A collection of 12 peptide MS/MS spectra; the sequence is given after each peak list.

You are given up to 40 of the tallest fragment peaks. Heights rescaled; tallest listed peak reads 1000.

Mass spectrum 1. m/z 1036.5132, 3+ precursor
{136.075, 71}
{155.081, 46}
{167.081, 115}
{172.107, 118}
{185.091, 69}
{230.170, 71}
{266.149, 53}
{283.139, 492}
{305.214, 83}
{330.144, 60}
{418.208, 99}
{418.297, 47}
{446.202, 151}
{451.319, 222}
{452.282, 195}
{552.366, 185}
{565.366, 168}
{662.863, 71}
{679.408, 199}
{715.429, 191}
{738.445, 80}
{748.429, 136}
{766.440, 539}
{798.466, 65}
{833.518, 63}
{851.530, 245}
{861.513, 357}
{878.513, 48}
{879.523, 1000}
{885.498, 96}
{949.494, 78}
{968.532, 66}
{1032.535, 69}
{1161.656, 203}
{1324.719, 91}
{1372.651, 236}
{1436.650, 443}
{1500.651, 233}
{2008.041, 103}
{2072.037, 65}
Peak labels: [(136.08, "Y immonium"), (155.08, "int. PG"), (167.08, "int. PS-H2O"), (185.09, "int. PS"), (283.14, "int. PGQ"), (305.21, "cleaved tag"), (446.20, "int. PGQY"), (451.32, "y1"), (452.28, "b1"), (552.37, "y2"), (565.37, "b2"), (679.41, "b3"), (715.43, "y3"), (738.45, "a4"), (748.43, "b4-H2O"), (766.44, "b4"), (798.47, "y4-CH4SO"), (851.53, "a5"), (861.51, "b5-H2O"), (879.52, "b5"), (885.50, "y5-CH4SO"), (949.49, "y5"), (1032.54, "y6-CH4SO"), (1161.66, "b8"), (1324.72, "b9"), (1436.65, "y10-CH4SO"), (1500.65, "y10")]
Leading candidate: [+304.2071]-FINSLPGQYPSVPSC[+45.9877]AM[+15.9949]SM[+15.9949]YTK[+304.2071], fairly high
From protein: Mitochondrial brown fat uncoupling protein 1 (Ucp1, P12242)

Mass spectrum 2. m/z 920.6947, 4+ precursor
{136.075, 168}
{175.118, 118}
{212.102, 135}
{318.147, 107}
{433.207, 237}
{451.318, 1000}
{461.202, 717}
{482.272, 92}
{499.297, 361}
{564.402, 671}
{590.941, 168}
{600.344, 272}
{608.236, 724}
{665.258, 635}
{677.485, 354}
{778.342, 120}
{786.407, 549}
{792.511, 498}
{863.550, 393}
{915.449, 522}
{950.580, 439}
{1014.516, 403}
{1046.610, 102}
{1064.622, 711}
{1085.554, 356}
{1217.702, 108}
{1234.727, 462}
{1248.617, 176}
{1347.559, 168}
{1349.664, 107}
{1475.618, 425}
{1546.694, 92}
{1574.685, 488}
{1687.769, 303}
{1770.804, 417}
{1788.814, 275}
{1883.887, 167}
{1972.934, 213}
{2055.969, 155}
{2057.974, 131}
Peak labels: [(136.08, "Y immonium"), (175.12, "y1"), (482.27, "y4-NH3"), (499.30, "y4"), (600.34, "y5"), (786.41, "y7"), (915.45, "y8"), (1014.52, "y9"), (1085.55, "y10"), (1248.62, "y11"), (1347.56, "b8"), (1349.66, "y12"), (1475.62, "b9"), (1546.69, "a10"), (1574.69, "b10"), (1687.77, "b11"), (1770.80, "b12-H2O"), (1788.81, "b12"), (1883.89, "b13-H2O"), (1972.93, "b14"), (2055.97, "b15-H2O")]
Leading candidate: [+304.2071]-EIVHC[+45.9877]C[+45.9877]HEQVLTLATEQTYAVEGETPINR, fairly high
From protein: Popeye domain-containing protein 2 (Popdc2, Q9ES82)

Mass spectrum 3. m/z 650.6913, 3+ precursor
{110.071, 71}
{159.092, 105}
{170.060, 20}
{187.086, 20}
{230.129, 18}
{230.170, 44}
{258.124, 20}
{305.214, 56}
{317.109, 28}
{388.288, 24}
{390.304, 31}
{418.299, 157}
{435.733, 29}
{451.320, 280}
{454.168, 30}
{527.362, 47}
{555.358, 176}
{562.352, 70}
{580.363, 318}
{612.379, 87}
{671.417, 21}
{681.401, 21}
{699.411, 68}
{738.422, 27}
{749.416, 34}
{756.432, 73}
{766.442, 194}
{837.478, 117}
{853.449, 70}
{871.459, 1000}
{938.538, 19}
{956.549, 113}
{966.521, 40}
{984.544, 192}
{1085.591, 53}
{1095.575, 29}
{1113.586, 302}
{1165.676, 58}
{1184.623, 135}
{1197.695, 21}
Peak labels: [(110.07, "H immonium"), (159.09, "W immonium"), (230.13, "int. AW-CO"), (258.12, "int. AW"), (305.21, "cleaved tag"), (317.11, "int. GSGD"), (390.30, "a1"), (418.30, "b1"), (451.32, "y1"), (527.36, "a2"), (555.36, "b2"), (562.35, "y2-H2O"), (580.36, "y2"), (612.38, "b3"), (671.42, "a4"), (681.40, "b4-H2O"), (699.41, "b4"), (738.42, "b5-H2O"), (749.42, "y3-NH3"), (756.43, "b5"), (766.44, "y3"), (837.48, "y4"), (853.45, "b6-H2O"), (871.46, "b6"), (956.55, "a7"), (966.52, "y5"), (984.54, "b7"), (1085.59, "a8"), (1095.58, "b8-H2O"), (1113.59, "b8"), (1184.62, "b9")]
Leading candidate: [TMTpro]-LHGSGDLEAWEK[TMTpro], high
Chemical formula: C75[13C]14H138N18[15N]4O26
From protein: Cytosol aminopeptidase (Lap3, Q9CPY7)
Order not shown by the fragments: none

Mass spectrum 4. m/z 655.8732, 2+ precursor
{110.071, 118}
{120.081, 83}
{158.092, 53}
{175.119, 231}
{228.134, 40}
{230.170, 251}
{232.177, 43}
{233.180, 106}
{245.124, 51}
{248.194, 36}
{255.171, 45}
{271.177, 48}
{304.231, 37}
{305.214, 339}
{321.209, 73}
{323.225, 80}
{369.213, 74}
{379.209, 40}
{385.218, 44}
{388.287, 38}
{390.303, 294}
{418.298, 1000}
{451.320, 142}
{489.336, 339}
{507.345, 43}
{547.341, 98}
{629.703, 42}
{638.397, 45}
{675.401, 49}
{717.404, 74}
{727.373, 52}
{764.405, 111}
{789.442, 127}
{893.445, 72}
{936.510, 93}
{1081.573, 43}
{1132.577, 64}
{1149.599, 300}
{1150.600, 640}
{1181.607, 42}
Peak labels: [(120.08, "F immonium"), (158.09, "y1-NH3"), (175.12, "y1"), (245.12, "y2-NH3"), (305.21, "cleaved tag"), (390.30, "a1"), (418.30, "b1"), (547.34, "b2"), (675.40, "b3"), (764.41, "y6"), (789.44, "b4"), (893.45, "y7"), (936.51, "b5")]
Leading candidate: [TMTpro]-LEQNFLSR, high
Chemical formula: C52[13C]7H96N14[15N]2O17
From protein: DNA excision repair protein ERCC-1 (Ercc1, P07903)
Order not shown by the fragments: L6-S7

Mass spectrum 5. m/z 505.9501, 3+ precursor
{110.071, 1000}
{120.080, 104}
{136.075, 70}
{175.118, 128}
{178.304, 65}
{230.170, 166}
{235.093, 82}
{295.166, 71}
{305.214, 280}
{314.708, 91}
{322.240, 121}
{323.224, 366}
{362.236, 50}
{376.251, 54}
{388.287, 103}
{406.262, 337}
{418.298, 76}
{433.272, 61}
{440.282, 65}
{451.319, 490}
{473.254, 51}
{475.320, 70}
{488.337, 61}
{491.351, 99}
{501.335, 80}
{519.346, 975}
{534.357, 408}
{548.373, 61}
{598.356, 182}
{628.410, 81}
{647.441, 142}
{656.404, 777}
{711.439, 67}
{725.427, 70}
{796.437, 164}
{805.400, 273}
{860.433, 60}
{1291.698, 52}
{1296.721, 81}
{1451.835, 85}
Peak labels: [(110.07, "H immonium"), (305.21, "cleaved tag"), (406.26, "b1"), (451.32, "y1"), (491.35, "a2"), (501.34, "b2-H2O"), (519.35, "b2"), (534.36, "y2-CH4SO"), (598.36, "y2"), (628.41, "a3"), (647.44, "y3-CH4SO"), (656.40, "b3"), (711.44, "y3"), (796.44, "y4-CH4SO"), (805.40, "b4"), (860.43, "y4")]
Leading candidate: [+304.2071]-TLHC[+45.9877]LM[+15.9949]K[+304.2071], fairly high
From protein: Golgi apparatus protein 1 (Glg1, Q61543)

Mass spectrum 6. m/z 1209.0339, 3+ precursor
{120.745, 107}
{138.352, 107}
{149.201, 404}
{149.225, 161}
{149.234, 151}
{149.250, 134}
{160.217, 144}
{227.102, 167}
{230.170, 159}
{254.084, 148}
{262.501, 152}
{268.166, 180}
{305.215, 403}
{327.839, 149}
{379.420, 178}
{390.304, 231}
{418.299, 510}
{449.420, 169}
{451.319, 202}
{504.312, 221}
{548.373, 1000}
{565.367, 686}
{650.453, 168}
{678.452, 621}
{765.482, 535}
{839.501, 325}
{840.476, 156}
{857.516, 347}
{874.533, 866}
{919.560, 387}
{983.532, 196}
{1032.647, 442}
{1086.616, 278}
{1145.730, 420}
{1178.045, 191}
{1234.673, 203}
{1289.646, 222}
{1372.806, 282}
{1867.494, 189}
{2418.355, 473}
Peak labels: [(227.10, "int. PE"), (268.17, "int. PGL"), (305.22, "cleaved tag"), (390.30, "a1"), (418.30, "b1"), (451.32, "y1"), (548.37, "y2"), (565.37, "b2"), (650.45, "a3"), (678.45, "b3"), (765.48, "b4"), (839.50, "int. PPK[TMTpro]PD"), (874.53, "y6"), (919.56, "b6"), (1032.65, "b7"), (1086.62, "y8"), (1145.73, "b8")]
Leading candidate: [TMTpro]-LFISPGLLPEAPTQSGPPK[TMTpro]PDPAGTPK[TMTpro], fairly high
Chemical formula: C149[13C]21H273N33[15N]6O46
From protein: Protein GPR108 (Gpr108, Q91WD0)
Order not shown by the fragments: P5-G6, P9-K19, P20-D21, P22-T25

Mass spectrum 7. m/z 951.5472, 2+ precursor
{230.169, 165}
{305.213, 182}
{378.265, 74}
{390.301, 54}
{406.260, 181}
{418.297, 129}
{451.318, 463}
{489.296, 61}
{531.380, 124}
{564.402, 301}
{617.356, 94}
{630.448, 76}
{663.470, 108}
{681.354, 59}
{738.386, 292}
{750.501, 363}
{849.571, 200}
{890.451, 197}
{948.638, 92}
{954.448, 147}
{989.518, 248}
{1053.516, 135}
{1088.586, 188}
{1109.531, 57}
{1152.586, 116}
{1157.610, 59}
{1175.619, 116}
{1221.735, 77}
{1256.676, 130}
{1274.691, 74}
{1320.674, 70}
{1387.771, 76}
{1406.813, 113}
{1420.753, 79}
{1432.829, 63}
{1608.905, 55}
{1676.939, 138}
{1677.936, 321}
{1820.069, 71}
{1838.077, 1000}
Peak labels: [(305.21, "cleaved tag"), (378.27, "a1"), (406.26, "b1"), (451.32, "y1"), (489.30, "b2-CH4SO"), (564.40, "y2"), (617.36, "b3-CH4SO"), (663.47, "y3"), (681.35, "b3"), (750.50, "y4"), (849.57, "y5"), (890.45, "b6-CH4SO"), (948.64, "y6"), (954.45, "b6"), (989.52, "b7-CH4SO"), (1053.52, "b7"), (1088.59, "b8-CH4SO"), (1152.59, "b8"), (1175.62, "b9-CH4SO"), (1221.74, "y9"), (1274.69, "b10-CH4SO"), (1320.67, "b10-H2O"), (1387.77, "b11-CH4SO"), (1432.83, "y11-CH4SO")]
Leading candidate: [TMTpro]-TM[Oxidation]QGSEVVSVLK[TMTpro], high
Chemical formula: C70[13C]14H146N16[15N]4O26S
From protein: Programmed cell death 6-interacting protein (Pdcd6ip, Q9WU78)
Order not shown by the fragments: M2-Q3, G4-E6

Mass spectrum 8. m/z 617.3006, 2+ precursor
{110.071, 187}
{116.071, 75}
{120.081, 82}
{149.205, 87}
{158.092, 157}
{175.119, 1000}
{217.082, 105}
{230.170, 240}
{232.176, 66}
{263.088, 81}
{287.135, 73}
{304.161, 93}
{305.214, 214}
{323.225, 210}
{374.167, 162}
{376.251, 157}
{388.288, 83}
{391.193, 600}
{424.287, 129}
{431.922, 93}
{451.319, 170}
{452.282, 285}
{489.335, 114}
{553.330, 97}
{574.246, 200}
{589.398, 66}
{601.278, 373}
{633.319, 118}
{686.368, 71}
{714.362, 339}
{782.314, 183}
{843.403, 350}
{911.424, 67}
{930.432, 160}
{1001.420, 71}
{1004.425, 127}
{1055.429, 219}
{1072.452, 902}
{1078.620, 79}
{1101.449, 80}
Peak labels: [(120.08, "F immonium"), (158.09, "y1-NH3"), (175.12, "y1"), (217.08, "int. ES"), (263.09, "int. C[+45.9877]L"), (287.14, "y2-NH3"), (304.16, "y2"), (305.21, "cleaved tag"), (374.17, "y3-NH3"), (391.19, "y3"), (424.29, "a1"), (452.28, "b1"), (601.28, "b2"), (633.32, "y5"), (686.37, "a3"), (714.36, "b3"), (782.31, "y6"), (843.40, "b4"), (930.43, "b5")]
Leading candidate: [+304.2071]-FC[+45.9877]LESER, fairly high
From protein: Polyadenylate-binding protein-interacting protein 1 (Paip1, Q8VE62)

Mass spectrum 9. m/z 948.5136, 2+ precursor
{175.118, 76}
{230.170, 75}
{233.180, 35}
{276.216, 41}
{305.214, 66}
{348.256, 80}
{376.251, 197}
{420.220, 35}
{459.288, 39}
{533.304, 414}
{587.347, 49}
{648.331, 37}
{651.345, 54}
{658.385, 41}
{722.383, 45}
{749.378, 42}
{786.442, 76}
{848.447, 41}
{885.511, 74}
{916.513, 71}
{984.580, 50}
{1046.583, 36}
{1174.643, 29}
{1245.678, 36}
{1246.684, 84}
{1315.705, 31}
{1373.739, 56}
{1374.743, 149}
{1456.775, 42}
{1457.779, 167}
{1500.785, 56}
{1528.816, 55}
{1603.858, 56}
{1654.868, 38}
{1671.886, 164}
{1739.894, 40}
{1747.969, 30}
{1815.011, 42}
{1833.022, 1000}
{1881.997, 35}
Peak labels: [(175.12, "y1"), (305.21, "cleaved tag"), (348.26, "a1"), (376.25, "b1"), (420.22, "y4"), (459.29, "b2-CH4SO"), (533.30, "y5"), (587.35, "b4-CH4SO"), (648.33, "y6"), (651.35, "b4"), (658.39, "b5-CH4SO"), (722.38, "b5"), (749.38, "y7"), (786.44, "b6-CH4SO"), (848.45, "y8"), (885.51, "b7-CH4SO"), (916.51, "p-CH4SO++"), (984.58, "b8-CH4SO"), (1046.58, "y10"), (1174.64, "y11"), (1245.68, "y12"), (1373.74, "y14"), (1456.78, "y15-CH4SO")]
Leading candidate: [TMTpro]-AM[Oxidation]GAAQVVVTDLSASR, high
Chemical formula: C73[13C]7H139N21[15N]2O27S
From protein: Sorbitol dehydrogenase (Sord, Q64442)
Order not shown by the fragments: G3-A4, S13-S15

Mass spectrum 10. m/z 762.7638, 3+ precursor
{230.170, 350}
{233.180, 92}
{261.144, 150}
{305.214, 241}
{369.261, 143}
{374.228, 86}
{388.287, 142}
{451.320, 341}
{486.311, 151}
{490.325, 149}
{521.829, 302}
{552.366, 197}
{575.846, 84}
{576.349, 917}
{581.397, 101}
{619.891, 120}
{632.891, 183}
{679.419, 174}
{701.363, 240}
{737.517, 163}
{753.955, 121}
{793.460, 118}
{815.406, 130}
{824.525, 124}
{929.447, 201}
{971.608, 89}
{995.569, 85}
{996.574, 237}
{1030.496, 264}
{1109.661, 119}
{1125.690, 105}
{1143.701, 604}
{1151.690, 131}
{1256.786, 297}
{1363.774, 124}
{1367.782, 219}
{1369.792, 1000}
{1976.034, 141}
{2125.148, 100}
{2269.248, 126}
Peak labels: [(305.21, "cleaved tag"), (369.26, "b1++"), (451.32, "y1"), (486.31, "b3++"), (521.83, "b4++"), (552.37, "y2"), (619.89, "b6-H2O++"), (679.42, "b7++"), (701.36, "y3"), (737.52, "b1"), (793.46, "b9++"), (815.41, "y4"), (929.45, "y5"), (971.61, "b3"), (1030.50, "y6"), (1125.69, "b5-H2O"), (1143.70, "b5"), (1256.79, "b6")]
Leading candidate: [+304.2071]-K[+304.2071]AYATITNNC[+45.9877]TK[+304.2071], fairly high
From protein: Titin (Ttn, A2ASS6)

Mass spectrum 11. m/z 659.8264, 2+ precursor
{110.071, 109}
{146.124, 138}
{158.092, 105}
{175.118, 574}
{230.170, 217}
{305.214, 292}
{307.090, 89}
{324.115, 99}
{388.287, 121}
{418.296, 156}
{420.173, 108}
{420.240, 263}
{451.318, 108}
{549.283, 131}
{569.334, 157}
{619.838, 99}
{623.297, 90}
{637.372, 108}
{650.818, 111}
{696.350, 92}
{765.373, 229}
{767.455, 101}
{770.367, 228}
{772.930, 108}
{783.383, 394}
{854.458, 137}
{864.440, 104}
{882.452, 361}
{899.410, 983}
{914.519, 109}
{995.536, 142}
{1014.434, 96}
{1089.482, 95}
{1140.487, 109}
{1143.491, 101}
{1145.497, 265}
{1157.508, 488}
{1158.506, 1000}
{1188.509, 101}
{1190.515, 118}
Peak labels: [(158.09, "y1-NH3"), (175.12, "y1"), (305.21, "cleaved tag"), (307.09, "y2-NH3"), (324.12, "y2"), (420.17, "y3-NH3"), (420.24, "b1"), (549.28, "b2"), (623.30, "y5"), (650.82, "p-H2O++"), (696.35, "b3"), (765.37, "b4-H2O"), (770.37, "y6"), (783.38, "b4"), (854.46, "a5"), (864.44, "b5-H2O"), (882.45, "b5"), (899.41, "y7"), (995.54, "b6")]
Leading candidate: [+304.2071]-DEFSVLC[+45.9877]R, fairly high
From protein: Ryanodine receptor 1 (Ryr1, E9PZQ0)

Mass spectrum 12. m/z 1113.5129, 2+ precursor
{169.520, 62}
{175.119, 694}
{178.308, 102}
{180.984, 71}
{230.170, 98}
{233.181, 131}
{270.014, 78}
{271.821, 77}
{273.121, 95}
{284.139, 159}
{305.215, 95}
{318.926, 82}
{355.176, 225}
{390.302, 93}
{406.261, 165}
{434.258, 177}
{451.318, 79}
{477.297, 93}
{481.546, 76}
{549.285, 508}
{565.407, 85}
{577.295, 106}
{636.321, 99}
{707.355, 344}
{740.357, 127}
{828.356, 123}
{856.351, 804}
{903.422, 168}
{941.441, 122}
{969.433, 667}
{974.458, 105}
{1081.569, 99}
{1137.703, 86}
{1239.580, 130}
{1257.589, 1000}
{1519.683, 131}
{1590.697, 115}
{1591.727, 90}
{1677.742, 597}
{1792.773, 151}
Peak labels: [(175.12, "y1"), (273.12, "y2-NH3"), (284.14, "int. PW"), (305.22, "cleaved tag"), (355.18, "int. PWA"), (406.26, "a1"), (434.26, "b1"), (549.29, "b2"), (577.30, "y5"), (636.32, "b3"), (707.36, "b4"), (740.36, "y6"), (828.36, "a5"), (856.35, "b5"), (903.42, "y7"), (941.44, "a6"), (969.43, "b6"), (974.46, "y8"), (1239.58, "y10-H2O"), (1257.59, "y10"), (1519.68, "y12"), (1590.70, "y13"), (1677.74, "y14"), (1792.77, "y15")]
Leading candidate: [+304.2071]-EDSAC[+45.9877]IPWAYYSTVDR, fairly high
From protein: Ceruloplasmin (Cp, Q61147)

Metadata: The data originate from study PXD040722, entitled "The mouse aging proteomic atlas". The sample was taken from Mus musculus. The proteins underwent trypsin digestion. Data were collected on Orbitrap Fusion Lumos.